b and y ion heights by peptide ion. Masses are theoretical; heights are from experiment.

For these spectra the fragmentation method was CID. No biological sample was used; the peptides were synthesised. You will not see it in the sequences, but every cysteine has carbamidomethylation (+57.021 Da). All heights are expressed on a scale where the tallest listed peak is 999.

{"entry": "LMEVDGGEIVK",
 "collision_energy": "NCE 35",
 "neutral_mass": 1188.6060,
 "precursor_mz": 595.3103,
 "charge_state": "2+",
 "productMz": [245.132,246.181,273.168,359.193,359.265,374.174,473.243,473.248,488.308,538.768,545.329,588.270,602.351,645.291,702.313,717.378,816.446,831.355,944.439,945.489,1043.508,1076.529],
 "intensity": [313,77,20,101,101,336,480,480,38,171,182,109,66,56,19,919,582,55,80,999,171,55],
 "ann": ["b2","y2","y5++","y7++","y3","b3","b4","y9++","y4","y10++","y5","b5","y6","b6","b7","y7","y8","b8","b9","y9","b10","y10"]}

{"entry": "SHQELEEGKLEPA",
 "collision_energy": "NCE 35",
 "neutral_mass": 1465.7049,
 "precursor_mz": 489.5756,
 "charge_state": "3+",
 "productMz": [187.108,225.098,298.145,307.679,316.150,362.667,372.200,427.188,429.234,436.722,455.699,482.199,519.746,557.329,576.288,595.283,614.351,621.814,640.810,689.336,690.344,724.326,743.393,853.369,872.436,910.390,1038.485,1151.569],
 "intensity": [178,5,38,2,4,154,38,150,5,30,15,20,16,14,15,65,99,3,999,14,3,57,94,4,15,1,1,1],
 "ann": ["y2","b2","b5++","y6++","y3","b6++","y7++","b7++","y4","y8++","b8++","b4","b9++","y5","b10++","b5","y6","y11++","b11++","b12++","y12++","b6","y7","b7","y8","b8","b9","b10"]}

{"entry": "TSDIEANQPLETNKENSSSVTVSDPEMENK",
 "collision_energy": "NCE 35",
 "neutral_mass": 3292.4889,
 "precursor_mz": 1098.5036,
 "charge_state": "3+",
 "productMz": [374.171,390.198,417.198,475.200,521.239,546.241,575.258,617.278,624.792,650.281,668.308,711.824,731.321,747.334,755.341,771.376,812.362,835.897,859.379,862.361,892.919,936.435,940.931,949.393,956.432,979.951,997.952,1023.467,1048.462,1048.476,1069.516,1123.525,1149.509,1173.059,1198.559,1216.575,1218.066,1248.578,1274.088,1282.095,1299.606,1322.615,1335.610,1339.116,1374.635,1413.649,1422.642,1439.156,1452.656,1495.698,1509.674,1517.177,1541.744,1596.728,1623.717,1670.787,1752.759,1784.830,1871.862],
 "intensity": [15,21,35,29,77,52,24,82,53,44,33,159,78,555,28,36,48,75,240,282,163,100,168,855,109,53,203,392,688,688,355,85,813,294,166,205,999,207,405,82,71,63,106,271,502,39,165,373,202,61,119,61,47,22,30,24,14,32,12],
 "ann": ["y6++","y3","b4","y8++","y4","b5","y10++","b6","y11++","y5","y12++","y13++","b7","y6","y14++","b14++","y15++","b15++","b8","y7","b16++","b17++","y17++","y8","b9","b18++","y18++","b19++","y9","y19++","b10","b21++","y10","b22++","b11","b23++","y22++","y11","b24++","y23++","b12","b25++","y12","y24++","y25++","b13","y13","y26++","b27++","y27++","y14","b28++","b14","y29++","y15","b15","y16","b16","b17"]}

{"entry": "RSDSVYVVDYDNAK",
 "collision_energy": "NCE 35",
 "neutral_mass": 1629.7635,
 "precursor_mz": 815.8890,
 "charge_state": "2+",
 "productMz": [244.140,332.193,359.167,404.203,446.199,447.220,453.738,462.227,511.251,543.759,545.268,593.293,610.283,650.296,707.318,708.331,725.310,742.836,807.400,824.378,906.468,923.447,1021.495,1086.510,1184.558,1185.579,1272.611,1299.585,1387.638,1413.628,1474.670,1484.665],
 "intensity": [8,124,149,6,45,63,6,3,16,9,93,58,625,7,28,218,261,168,376,93,517,137,999,87,122,63,230,360,14,87,22,141],
 "ann": ["b2","y3","b3","b7++","b4","y4","b8++","y8++","b9++","y9++","b5","y10++","y5","b11++","b12++","b6","y6","b13++","b7","y7","b8","y8","b9","y9","b10","y10","y11","b11","y12","b12","y13","b13"]}

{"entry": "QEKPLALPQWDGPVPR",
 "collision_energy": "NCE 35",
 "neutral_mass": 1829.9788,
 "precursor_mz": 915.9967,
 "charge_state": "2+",
 "productMz": [258.108,272.172,371.240,386.203,439.261,468.293,483.256,503.290,525.314,526.270,596.330,596.340,618.330,640.341,667.377,674.872,682.354,723.399,730.880,780.414,780.461,787.446,826.421,828.941,851.967,877.514,954.479,1005.573,1051.532,1164.616,1191.652,1235.653,1306.679,1348.737,1363.700,1445.790,1559.822,1573.885,1656.874,1702.927],
 "intensity": [2,19,10,15,5,19,17,14,999,251,32,32,16,45,47,14,10,142,28,164,164,324,65,20,42,37,15,8,909,202,25,111,307,16,4,495,17,9,16,5],
 "ann": ["b2","y2","y3","b3","b8++","y4","b4","b9++","y5","y9++","b10++","b5","y11++","y6","b6","y12++","b12++","y13++","b13++","b14++","b7","y14++","y7","b15++","y15++","b8","y8","b9","y9","y10","b10","y11","b11","y12","b12","y13","b14","y14","b15","y15"]}

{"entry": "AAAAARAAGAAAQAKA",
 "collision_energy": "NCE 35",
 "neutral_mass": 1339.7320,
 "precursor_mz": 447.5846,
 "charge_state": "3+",
 "productMz": [143.081,145.097,209.126,214.119,218.150,244.645,256.651,280.164,285.156,289.187,292.169,315.682,327.688,344.193,356.193,356.198,379.711,391.717,415.230,417.246,427.236,488.283,493.281,512.294,526.783,528.799,559.320,562.302,564.318,583.331,599.836,626.349,630.357,635.355,654.368,687.378,711.390,758.416,782.427,829.453,853.464,1052.560],
 "intensity": [43,1,1,36,1,13,3,42,24,22,13,15,69,21,65,65,8,167,7,5,177,115,29,15,54,125,72,4,225,22,999,177,11,40,32,54,24,2,37,1,15,10],
 "ann": ["b2","y3++","y4++","b3","y2","y5++","b6++","y6++","b4","y3","b7++","y7++","b8++","y8++","b5","b9++","y9++","b10++","y10++","y4","b11++","y5","y11++","b6","b13++","y12++","y6","b14++","y13++","b7","y14++","b15++","y7","y15++","b8","y8","b9","y9","b10","y10","b11","b13"]}

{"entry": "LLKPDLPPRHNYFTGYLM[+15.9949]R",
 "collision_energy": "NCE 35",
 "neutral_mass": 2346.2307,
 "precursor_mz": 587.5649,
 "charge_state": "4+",
 "productMz": [175.119,178.139,218.123,227.175,284.179,299.655,322.154,328.165,344.218,355.270,378.689,389.247,427.919,435.238,439.873,452.223,452.323,482.273,515.824,524.258,531.296,556.609,564.979,567.350,583.986,590.776,594.303,598.302,632.646,638.340,641.375,655.323,659.306,664.996,676.035,680.434,707.695,722.907,725.047,737.356,745.389,756.371,777.487,785.883,796.441,834.409,846.965,874.540,875.475,890.951,903.439,948.465,957.007,996.991,1013.549,1030.641,1167.700,1180.546],
 "intensity": [19,3,11,36,20,40,39,47,17,29,119,41,172,147,79,148,148,999,114,33,578,230,783,950,2,2,144,131,46,118,251,500,294,181,81,168,151,543,111,40,139,625,221,260,290,53,135,11,112,7,236,25,27,14,5,7,3,4],
 "ann": ["y1","b3++","y3++","b2","b5++","y4++","y2","y5++","b9+++","b3","y6++","b7++","b11+++","y3","y10+++","y7++","b4","b12+++","b9++","y12+++","b13+++","y13+++","b14+++","b5","b15+++","y9++","y14+++","y4","y15+++","b16+++","b11++","y5","y10++","y16+++","b17+++","b6","y17+++","b12++","b18+++","y11++","y18+++","y6","b7","y12++","b13++","y13++","b14++","b8","b15++","y14++","y7","y15++","b16++","y16++","b17++","b9","b10","y9"]}

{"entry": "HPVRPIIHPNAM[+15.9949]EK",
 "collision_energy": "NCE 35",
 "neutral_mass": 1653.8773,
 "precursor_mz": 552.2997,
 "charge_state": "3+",
 "productMz": [212.099,235.119,245.648,276.155,294.174,334.187,350.716,353.165,407.258,421.695,423.191,475.788,478.237,490.288,494.228,524.314,534.779,581.336,583.305,587.341,608.271,616.854,661.356,690.372,700.425,705.324,710.890,754.893,759.417,813.509,842.383,950.568,955.467,1165.603,1379.736],
 "intensity": [4,27,3,8,2,3,2,73,40,24,16,206,16,19,25,24,102,15,9,12,31,11,17,34,17,179,76,83,999,85,15,41,5,8,1],
 "ann": ["y3++","b2","b4++","y2","b5++","b3","b6++","y6++","b7++","y7++","y3","b8++","y8++","b4","y4","b9++","y9++","b10++","y10++","b5","y5","b11++","y11++","b12++","b6","y6","y12++","b13++","y13++","b7","y7","b8","y8","y10","b12"]}

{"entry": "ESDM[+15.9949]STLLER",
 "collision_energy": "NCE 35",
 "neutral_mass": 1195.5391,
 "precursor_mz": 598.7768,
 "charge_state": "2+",
 "productMz": [175.119,217.082,304.162,316.192,332.109,359.708,417.246,433.226,479.144,490.740,530.330,534.255,566.176,631.377,667.224,718.409,780.308,865.445,893.392,980.472,1022.435,1067.504],
 "intensity": [119,12,674,2,17,3,999,61,25,138,701,49,36,678,22,537,83,52,67,84,50,2],
 "ann": ["y1","b2","y2","y5++","b3","y6++","y3","y7++","b4","y8++","y4","y9++","b5","y5","b6","y6","b7","y7","b8","y8","b9","y9"]}

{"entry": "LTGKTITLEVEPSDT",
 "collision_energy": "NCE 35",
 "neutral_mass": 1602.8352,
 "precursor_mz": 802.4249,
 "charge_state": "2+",
 "productMz": [235.092,272.160,322.124,358.221,400.255,419.177,479.284,501.303,548.220,593.340,614.387,641.866,647.288,666.848,695.359,715.435,742.896,745.883,776.331,828.519,889.415,957.562,990.463,1056.630,1103.547,1185.672,1204.594,1282.725,1332.689,1369.757,1389.711,1484.784,1490.758],
 "intensity": [5,1,12,4,14,665,3,20,172,10,166,27,63,2,57,100,181,11,247,396,83,177,122,454,13,999,14,2,3,7,19,1,1],
 "ann": ["y2","b3","y3","b7++","b4","y4","b9++","b5","y5","b11++","b6","b12++","y6","y12++","y13++","b7","b14++","y14++","y7","b8","y8","b9","y9","b10","y10","b11","y11","b12","y12","b13","y13","b14","y14"]}

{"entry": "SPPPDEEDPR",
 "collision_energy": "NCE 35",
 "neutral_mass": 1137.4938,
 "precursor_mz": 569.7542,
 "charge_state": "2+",
 "productMz": [175.119,185.092,272.172,282.145,323.146,379.198,387.199,429.185,477.712,494.225,516.241,526.238,623.267,645.284,752.310,760.311,857.364,867.337,954.416,964.389],
 "intensity": [116,36,795,27,5,7,11,7,536,60,69,106,16,38,9,28,62,999,295,21],
 "ann": ["y1","b2","y2","b3","y5++","b4","y3","y7++","y8++","b5","y4","y9++","b6","y5","b7","y6","y7","b8","y8","b9"]}

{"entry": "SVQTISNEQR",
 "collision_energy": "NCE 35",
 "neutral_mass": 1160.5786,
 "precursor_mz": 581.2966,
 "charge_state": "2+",
 "productMz": [175.119,187.108,303.178,315.166,317.151,373.693,416.214,424.217,432.220,488.246,529.298,537.781,546.263,616.330,633.295,730.373,746.379,847.427,859.416,975.485,987.474],
 "intensity": [19,29,62,67,1,4,73,1,56,546,313,5,122,86,999,17,118,219,42,66,49],
 "ann": ["y1","b2","y2","b3","y5++","y6++","b4","y7++","y3","y8++","b5","y9++","y4","b6","y5","b7","y6","y7","b8","y8","b9"]}